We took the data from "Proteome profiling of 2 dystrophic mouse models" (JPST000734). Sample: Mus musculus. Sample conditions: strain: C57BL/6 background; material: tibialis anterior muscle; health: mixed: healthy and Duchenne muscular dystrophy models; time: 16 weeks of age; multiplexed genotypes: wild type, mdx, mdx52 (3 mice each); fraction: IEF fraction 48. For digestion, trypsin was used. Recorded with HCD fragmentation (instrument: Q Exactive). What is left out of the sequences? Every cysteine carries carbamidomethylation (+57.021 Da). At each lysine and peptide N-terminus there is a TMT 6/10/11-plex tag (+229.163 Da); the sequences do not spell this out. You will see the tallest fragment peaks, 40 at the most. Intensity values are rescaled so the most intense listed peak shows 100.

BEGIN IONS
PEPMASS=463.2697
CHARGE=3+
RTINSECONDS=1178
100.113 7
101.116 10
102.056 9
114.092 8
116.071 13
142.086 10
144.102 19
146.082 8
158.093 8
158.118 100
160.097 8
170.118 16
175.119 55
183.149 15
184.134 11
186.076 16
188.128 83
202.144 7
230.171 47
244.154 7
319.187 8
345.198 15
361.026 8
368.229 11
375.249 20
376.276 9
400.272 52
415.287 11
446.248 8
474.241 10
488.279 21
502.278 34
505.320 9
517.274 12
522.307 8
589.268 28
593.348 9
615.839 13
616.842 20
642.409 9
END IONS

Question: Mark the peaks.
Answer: 175.119 y1 +R, 400.272 y5++, 522.307 y7++ +ED, 345.198 b1 +D, 474.241 b2 +E, 589.268 b3 +D, 502.278 b5++ +GK, 158.093 y1-NH3, 368.229 y3-NH3, 446.248 a2, 102.056 immonium E, 230.171 whole tag

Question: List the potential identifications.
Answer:
1) DEDGKPIR | firm